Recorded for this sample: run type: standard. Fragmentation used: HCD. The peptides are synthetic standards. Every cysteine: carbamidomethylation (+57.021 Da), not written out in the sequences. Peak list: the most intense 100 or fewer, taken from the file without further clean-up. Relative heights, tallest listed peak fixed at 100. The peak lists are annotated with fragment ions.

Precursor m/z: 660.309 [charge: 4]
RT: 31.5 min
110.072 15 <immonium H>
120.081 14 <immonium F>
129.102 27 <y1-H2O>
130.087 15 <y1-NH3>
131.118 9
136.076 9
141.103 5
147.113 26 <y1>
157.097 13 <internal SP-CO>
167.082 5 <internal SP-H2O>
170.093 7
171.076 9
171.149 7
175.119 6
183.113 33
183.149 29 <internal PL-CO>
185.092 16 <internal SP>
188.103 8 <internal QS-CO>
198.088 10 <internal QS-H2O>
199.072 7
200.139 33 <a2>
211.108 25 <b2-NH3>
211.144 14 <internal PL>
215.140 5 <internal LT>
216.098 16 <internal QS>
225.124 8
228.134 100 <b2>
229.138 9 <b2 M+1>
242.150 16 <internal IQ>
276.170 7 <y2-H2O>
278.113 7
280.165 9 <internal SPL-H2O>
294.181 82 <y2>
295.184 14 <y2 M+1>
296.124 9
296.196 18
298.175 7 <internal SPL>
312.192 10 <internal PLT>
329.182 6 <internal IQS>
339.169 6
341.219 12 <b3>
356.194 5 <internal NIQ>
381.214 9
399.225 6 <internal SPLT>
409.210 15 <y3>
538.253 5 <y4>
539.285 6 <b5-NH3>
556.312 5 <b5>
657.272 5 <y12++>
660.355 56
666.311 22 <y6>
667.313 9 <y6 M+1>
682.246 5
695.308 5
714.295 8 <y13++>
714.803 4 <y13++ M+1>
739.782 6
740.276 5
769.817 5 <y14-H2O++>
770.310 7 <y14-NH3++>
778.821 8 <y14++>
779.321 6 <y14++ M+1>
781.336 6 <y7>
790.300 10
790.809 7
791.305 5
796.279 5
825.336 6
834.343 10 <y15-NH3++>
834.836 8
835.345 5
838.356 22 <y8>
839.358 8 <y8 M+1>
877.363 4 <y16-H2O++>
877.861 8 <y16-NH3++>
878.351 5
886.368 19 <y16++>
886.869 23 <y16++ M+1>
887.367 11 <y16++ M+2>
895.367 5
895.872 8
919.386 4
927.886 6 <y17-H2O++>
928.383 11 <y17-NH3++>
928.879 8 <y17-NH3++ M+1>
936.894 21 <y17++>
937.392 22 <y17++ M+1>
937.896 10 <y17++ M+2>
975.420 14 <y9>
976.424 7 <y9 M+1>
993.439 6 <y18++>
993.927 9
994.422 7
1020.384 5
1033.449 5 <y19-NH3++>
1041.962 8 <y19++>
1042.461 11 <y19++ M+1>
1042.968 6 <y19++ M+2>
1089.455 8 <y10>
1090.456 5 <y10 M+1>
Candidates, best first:
  LNIQSPLTSQENSHNHGDGAEDFK | 0.99
PTMs: none; Calculated mass: 2637.2055 Da; Backbone bonds with an ion: 18 of 23; Neutral mass: 2637.207 Da